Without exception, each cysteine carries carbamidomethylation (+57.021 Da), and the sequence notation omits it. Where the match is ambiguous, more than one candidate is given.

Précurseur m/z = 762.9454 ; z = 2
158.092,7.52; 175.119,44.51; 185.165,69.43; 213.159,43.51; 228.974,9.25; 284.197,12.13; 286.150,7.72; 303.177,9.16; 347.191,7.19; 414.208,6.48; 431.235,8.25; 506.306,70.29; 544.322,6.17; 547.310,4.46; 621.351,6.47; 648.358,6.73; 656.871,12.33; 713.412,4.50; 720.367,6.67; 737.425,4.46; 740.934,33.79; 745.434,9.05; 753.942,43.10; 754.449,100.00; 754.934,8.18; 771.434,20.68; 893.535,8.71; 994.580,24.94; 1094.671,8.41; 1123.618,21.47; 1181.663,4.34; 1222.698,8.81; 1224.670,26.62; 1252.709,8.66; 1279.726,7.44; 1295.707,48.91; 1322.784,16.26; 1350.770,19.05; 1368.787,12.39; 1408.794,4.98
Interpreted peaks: 175.119 (y(1) +R), 303.177 (y(3) +GA), 431.235 (y(4) +Q), 544.322 (y(5) +L), 754.449 (y(7) +PL), 506.306 (y(9)^2+ +TR), 621.351 (y(11)^2+ +TE), 656.871 (y(12)^2+ +A), 713.412 (y(13)^2+ +I), 213.159 (b(2) +VI), 284.197 (b(3) +A), 771.434 (b(7)), 1279.726 (b(12)), 1350.770 (b(13) +A), 158.092 (y(1)-NH3), 286.150 (y(3)-NH3), 414.208 (y(4)-NH3), 737.425 (y(7)-NH3), 893.535 (y(8)-NH3), 994.580 (y(9)-NH3), 1123.618 (y(10)-NH3), 1224.670 (y(11)-NH3), 1295.707 (y(12)-NH3), 648.358 (y(12)-NH3^2+), 1408.794 (y(13)-NH3), 185.165 (a(2)), 1322.784 (a(13)), 753.942 (prec-H2O^2+)
Peptide: VIATETRPLLQGAR, 0.99
PTMs: none
Elemental formula: C66H117N21O20
Mass error: -1.4 ppm
Matched intensity: 85%
Bonds covered: 10 of 13
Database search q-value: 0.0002
Observed mass: 1523.876 Da
Residues whose order the peaks leave open: T4-E5, T6-R7, P8-L9

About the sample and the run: Sample conditions: organism: Metallosphaera javensis; material: whole cells; treatment: none (host monoculture). The digesting enzyme was trypsin. Instrument and fragmentation method: Orbitrap Exploris 480, HCD.